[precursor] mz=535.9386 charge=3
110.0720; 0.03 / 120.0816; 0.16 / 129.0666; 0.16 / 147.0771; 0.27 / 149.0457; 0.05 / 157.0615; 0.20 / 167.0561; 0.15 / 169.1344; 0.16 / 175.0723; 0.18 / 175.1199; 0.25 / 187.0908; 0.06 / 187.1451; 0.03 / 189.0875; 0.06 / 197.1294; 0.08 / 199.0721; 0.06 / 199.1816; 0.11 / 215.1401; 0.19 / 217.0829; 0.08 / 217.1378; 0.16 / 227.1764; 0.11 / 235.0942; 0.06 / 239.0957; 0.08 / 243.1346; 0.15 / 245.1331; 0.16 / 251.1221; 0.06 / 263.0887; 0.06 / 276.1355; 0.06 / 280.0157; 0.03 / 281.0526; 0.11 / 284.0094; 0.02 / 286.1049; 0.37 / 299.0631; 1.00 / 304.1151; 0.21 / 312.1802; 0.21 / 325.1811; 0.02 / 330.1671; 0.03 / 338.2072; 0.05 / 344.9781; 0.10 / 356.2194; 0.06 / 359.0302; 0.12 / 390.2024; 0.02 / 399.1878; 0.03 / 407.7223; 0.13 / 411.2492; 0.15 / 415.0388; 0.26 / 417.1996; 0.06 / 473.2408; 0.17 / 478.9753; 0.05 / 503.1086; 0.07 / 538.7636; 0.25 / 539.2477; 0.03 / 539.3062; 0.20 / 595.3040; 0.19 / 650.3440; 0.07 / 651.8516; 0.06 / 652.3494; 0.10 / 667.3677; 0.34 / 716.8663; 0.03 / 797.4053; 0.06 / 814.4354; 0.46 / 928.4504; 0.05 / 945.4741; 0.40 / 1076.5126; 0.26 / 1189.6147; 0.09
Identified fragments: y1 +R at 175.1199; y2 +H at 312.1802; y3 +V at 411.2492; y4 +Q at 539.3062; y5 +Q at 667.3677; y6 +F at 814.4354; y6 2+ at 407.7223; y7 +M at 945.4741; y7 2+ at 473.2408; y8 +M at 1076.5126; y8 2+ at 538.7636; y9 +L at 1189.6147; y9 2+ at 595.3040; y10 2+ +I at 651.8516; b2 +SS at 175.0723; b3 +E at 304.1151; b4 +I at 417.1996; y5-NH3 at 650.3440; y6-NH3 at 797.4053; y7-NH3 at 928.4504; b2-H2O at 157.0615; b3-H2O at 286.1049; b4-H2O at 399.1878; a2 at 147.0771; internal SE-CO at 189.0875; internal SE-H2O at 199.0721; internal IL-CO at 199.1816; internal EI-CO at 215.1401; internal SE at 217.0829; internal LM-CO at 217.1378; internal IL at 227.1764; internal MM-CO at 235.0942; internal EI at 243.1346; internal LM at 245.1331; internal MM at 263.0887; internal FQ at 276.1355; internal SEI at 330.1671; internal EIL-H2O at 338.2072; internal EIL at 356.2194; imm. H at 110.0720; imm. F at 120.0816
Call: SSEILMMFQQVHR, high
PTMs: none
Molecular formula: C69H112N20O20S2
Theoretical neutral mass: 1604.7803 Da
Precursor error: +8.5 ppm
Backbone bonds with an ion: 11 of 12
Neutral mass: 1604.794 Da
Residues the ladder does not order: none

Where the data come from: In terms of species, the sample is from Homo sapiens. Peptides were produced with trypsin as the protease. Frag. method: HCD.